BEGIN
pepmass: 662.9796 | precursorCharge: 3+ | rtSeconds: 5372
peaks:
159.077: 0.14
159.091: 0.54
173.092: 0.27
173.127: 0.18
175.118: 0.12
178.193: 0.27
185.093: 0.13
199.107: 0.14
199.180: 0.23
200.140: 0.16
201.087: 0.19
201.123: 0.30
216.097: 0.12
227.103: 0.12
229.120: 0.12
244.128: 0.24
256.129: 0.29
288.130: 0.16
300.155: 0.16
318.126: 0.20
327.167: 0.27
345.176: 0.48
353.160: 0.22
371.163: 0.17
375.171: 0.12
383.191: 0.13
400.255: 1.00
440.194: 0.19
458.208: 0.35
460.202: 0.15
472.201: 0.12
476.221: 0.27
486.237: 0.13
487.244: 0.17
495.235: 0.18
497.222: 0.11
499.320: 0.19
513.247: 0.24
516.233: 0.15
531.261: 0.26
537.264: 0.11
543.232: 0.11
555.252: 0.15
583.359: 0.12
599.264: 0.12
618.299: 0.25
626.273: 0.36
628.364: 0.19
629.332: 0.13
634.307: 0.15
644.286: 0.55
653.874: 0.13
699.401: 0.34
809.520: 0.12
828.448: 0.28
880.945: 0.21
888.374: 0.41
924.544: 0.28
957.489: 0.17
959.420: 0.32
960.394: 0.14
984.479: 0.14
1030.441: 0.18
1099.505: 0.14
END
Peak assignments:
mz,ion
400.255,y4
499.320,y5 +V
628.364,y6 +E
699.401,y7 +A
828.448,y8 +E
957.489,y9 +E
185.093,b2 +SP
371.163,b4 +GE
888.374,b8
959.420,b9 +A
1030.441,b10 +A
537.264,b6-H2O
300.155,internal-GEL
383.191,internal-EVPG
159.091,immonium W
Suggested sequence: SPGELAW[Dioxidation]DAAEEAEVPGVK - 85%; alternatively none of these - 15%
Share of listed intensity explained: 31%
Protein: Chloride intracellular channel protein 6 (CLIC6, Q96NY7)
Position in protein: 322-340
Protein's organism: Homo sapiens
Residues the ladder does not order: S1-P2, G3-E4, L5-D8, P16-K19

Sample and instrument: The analysed material came from Homo sapiens. Sample details: material: retinal pigment epithelium, organelle-enriched fraction; clinical group: early AMD (Minnesota Grading System stage 2). Digestion enzyme: trypsin. The instrument in this experiment was Orbitrap Fusion Lumos.